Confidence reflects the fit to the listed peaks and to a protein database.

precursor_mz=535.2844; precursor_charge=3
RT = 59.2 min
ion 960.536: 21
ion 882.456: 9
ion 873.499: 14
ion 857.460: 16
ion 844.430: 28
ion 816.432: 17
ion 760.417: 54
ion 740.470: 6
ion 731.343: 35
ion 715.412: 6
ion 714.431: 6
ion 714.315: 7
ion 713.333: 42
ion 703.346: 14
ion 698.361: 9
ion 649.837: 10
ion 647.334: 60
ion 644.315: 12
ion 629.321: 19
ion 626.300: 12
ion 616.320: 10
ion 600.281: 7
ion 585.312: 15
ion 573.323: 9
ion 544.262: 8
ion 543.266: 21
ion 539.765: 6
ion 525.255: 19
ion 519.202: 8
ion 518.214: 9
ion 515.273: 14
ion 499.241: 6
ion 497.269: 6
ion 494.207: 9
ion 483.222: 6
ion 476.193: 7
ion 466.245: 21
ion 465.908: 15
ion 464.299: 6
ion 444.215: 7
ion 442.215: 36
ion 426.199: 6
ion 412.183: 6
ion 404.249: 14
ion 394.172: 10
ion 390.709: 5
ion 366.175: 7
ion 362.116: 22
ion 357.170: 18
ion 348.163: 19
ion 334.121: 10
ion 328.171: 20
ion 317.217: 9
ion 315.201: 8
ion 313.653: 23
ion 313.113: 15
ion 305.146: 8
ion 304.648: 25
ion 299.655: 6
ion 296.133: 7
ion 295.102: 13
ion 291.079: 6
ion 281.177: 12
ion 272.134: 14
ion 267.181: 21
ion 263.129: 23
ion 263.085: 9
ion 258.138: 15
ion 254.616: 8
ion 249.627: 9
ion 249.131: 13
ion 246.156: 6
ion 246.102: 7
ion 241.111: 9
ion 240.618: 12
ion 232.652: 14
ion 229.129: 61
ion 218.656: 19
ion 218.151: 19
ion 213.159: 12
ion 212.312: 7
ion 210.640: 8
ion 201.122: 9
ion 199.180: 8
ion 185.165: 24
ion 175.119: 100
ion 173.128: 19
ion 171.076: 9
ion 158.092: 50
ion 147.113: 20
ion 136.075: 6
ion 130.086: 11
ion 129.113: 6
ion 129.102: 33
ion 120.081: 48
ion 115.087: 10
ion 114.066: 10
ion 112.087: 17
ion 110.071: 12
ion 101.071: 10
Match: RGNNTTSLLS[Formyl]QSVAK (90%)
Mods: formylation on S10; Elemental formula: C65H114N22O25; Intensity explained: 42%; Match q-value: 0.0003; Source protein: Cytochrome b-c1 complex subunit 2, mitochondrial (Uqcrc2, Q9DB77); Taxon: Mus musculus; Order taken from the database: R1-N3, S10-Q11
Assigned peaks:
imm(Q): 101.07
imm(R-NH3): 112.09
y1-H2O: 129.10
a1: 129.11
y1-NH3: 130.09
y1: 147.11
y2-NH3: 201.12
y2: 218.15
b5-H2O^2: 263.13
b5^2: 272.13
b6-H2O^2: 313.65
y3: 317.22
b3: 328.17
b7-H2O^2: 357.17
b7^2: 366.18
y4: 404.25
b4: 442.22
b5-H2O: 525.26
b5: 543.27
a6: 616.32
b6-H2O: 626.30
y6-H2O: 629.32
b6: 644.32
y6: 647.33
a7: 703.35
b7-H2O: 713.33
b7-NH3: 714.32
b7: 731.34
y7: 760.42
a8: 816.43
b8: 844.43
y8: 873.50
y9: 960.54

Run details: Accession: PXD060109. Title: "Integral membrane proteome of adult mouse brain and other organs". Biological source: Mus musculus. Sample details: genotype: wild type; material: heart; extract: integral membrane fraction (carbonate-extracted); time: adult. Digestion: trypsin.